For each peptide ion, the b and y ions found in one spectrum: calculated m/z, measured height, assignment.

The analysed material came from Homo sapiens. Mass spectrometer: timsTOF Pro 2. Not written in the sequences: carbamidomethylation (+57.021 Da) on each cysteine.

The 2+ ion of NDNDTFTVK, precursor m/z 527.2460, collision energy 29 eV
246.181 51 y2
347.229 63 y3
494.297 73 y4
560.195 32 b5
595.345 49 y5
710.372 52 y6
824.415 100 y7
939.442 93 y8

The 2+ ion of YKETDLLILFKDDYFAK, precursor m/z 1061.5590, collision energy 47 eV
365.218 49 y3
421.208 29 b3
528.282 74 y4
643.309 67 y5
750.367 89 b6
886.430 40 y7
1033.499 55 y8
1089.619 65 b9
1146.583 100 y9
1372.751 44 y11

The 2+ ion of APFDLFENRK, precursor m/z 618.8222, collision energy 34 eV
303.214 98 y2
431.193 50 b4
544.277 70 b5
546.299 29 y4
693.368 100 y5
806.452 49 y6
820.388 66 b7
921.479 51 y7
1068.547 32 y8

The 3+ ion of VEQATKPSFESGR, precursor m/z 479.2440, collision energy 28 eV
319.172 20 y3
357.177 16 b3
448.215 16 y4
454.235 36 y8 2+
504.759 21 y9 2+
540.278 19 y10 2+
595.283 18 y5
604.307 15 y11 2+
668.828 67 y12 2+
682.315 7 y6
779.368 100 y7
841.441 20 b8
907.463 24 y8
1008.511 15 y9

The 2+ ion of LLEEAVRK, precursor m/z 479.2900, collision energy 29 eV
227.175 29 b2
303.214 15 y2
356.218 29 b3
402.282 35 y3
473.319 27 y4
485.261 56 b4
556.298 32 b5
602.362 15 y5
731.405 100 y6
811.467 26 b7
844.489 40 y7

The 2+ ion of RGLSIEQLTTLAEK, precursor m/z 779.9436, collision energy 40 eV
347.193 75 y3
460.277 77 y4
561.324 71 y5
775.456 62 y7
784.431 28 b7
897.515 21 b8
998.563 44 b9
1099.611 20 b10
1212.695 58 b11
1283.732 28 b12
1412.774 100 b13

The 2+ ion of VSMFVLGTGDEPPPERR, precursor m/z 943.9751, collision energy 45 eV
465.217 59 b4
751.421 34 y6
880.464 53 y7
1136.529 100 b11
1210.581 27 y11

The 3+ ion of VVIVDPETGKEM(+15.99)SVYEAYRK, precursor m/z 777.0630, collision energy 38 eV
312.228 44 b3
333.682 56 y5 2+
508.264 63 y8 2+
526.324 31 b5
537.314 41 y4
666.357 23 y5
829.420 34 y6
902.433 100 y15 2+
928.489 25 y7
959.946 44 y16 2+
1009.480 46 y17 2+
1066.022 63 y18 2+

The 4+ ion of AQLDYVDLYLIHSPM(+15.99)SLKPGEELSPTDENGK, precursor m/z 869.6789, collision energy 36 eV
424.193 62 y8 2+
428.214 94 b4
591.277 73 b5
663.294 19 y6
686.815 62 y13 2+
690.346 100 b6
750.862 52 y14 2+
760.347 74 y7
847.379 44 y8
918.457 49 b8
972.965 71 y18 2+
1372.623 44 y13

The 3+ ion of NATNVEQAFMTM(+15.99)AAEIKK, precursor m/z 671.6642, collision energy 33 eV
275.208 61 y2
500.246 59 b5
519.770 38 y9 2+
659.409 51 y6
692.852 78 y12 2+
757.373 91 y13 2+
806.907 95 y14 2+
828.385 37 b8
863.929 100 y15 2+
914.453 73 y16 2+